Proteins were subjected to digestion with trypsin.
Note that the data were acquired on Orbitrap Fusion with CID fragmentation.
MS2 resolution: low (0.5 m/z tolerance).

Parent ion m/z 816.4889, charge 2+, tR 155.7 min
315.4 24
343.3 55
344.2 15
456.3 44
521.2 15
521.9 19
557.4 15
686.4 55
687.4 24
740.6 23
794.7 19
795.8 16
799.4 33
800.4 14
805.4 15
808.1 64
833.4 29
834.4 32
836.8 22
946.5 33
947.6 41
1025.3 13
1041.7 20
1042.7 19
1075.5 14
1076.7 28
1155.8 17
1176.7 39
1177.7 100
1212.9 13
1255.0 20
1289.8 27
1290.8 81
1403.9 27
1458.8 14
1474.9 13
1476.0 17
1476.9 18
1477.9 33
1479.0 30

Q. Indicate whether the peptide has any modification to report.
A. Yes, it has a TMT 6/10/11-plex tag on the N-terminus.

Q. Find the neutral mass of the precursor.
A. 1630.963 Da = 2 × (m/z − 1.00728).

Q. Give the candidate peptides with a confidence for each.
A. [TMT6plex]-LITEIGNALGFVR - 99%

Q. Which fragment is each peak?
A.
b1: 343.3
b2: 456.3
b3: 557.4
b4: 686.4
b4 iso1: 687.4
b5: 799.4
b5 iso1: 800.4
y8: 833.4
y9: 946.5
b8: 1041.7
y10: 1075.5
y11: 1176.7
y12: 1289.8